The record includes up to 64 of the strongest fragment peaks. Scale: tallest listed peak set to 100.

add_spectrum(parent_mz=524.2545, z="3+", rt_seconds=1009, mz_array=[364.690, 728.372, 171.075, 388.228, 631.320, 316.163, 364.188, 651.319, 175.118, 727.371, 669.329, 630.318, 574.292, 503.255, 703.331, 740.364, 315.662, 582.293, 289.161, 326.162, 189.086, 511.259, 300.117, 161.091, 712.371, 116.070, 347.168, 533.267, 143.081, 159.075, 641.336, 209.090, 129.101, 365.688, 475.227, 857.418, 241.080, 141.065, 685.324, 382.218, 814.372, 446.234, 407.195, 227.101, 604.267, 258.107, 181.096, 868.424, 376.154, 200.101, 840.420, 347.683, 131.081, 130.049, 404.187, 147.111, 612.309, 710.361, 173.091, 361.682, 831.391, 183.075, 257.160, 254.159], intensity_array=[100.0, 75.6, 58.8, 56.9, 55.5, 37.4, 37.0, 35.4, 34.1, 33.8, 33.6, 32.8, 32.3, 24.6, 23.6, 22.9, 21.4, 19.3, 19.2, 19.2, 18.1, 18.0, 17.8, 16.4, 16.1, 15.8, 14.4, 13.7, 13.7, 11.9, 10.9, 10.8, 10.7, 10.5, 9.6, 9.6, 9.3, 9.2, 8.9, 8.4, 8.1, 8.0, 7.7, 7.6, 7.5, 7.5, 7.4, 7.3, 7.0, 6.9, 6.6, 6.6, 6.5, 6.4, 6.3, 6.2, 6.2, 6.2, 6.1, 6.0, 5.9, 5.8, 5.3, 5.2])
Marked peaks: 257.160 [y(2)-NH3] | 326.162 [b(6)-H2O 2+] | 361.682 [b(7)-H2O 2+] | 382.218 [b(3)] | 388.228 [y(4)] | 407.195 [y(8)-H2O 2+] | 503.255 [y(5)] | 511.259 [b(4)] | 574.292 [y(6)] | 582.293 [b(5)] | 641.336 [a(6)] | 651.319 [b(6)-H2O] | 669.329 [b(6)] | 685.324 [y(7)-H2O] | 703.331 [y(7)] | 712.371 [a(7)] | 740.364 [b(7)] | 814.372 [y(8)-NH3] | 831.391 [y(8)] | 868.424 [b(8)]
Candidate: (cam)-RPAEASAQEADGGRV (0.65) / RPAE(cam)ASAQEADGGRV (0.05)

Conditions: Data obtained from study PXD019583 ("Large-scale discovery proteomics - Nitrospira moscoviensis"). Source organism: Nitrospira moscoviensis. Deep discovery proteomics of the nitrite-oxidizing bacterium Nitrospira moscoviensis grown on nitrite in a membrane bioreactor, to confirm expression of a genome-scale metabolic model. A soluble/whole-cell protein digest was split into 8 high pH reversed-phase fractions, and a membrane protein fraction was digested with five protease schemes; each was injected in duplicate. Protein digestion was performed with trypsin. The instrument used was Q Exactive.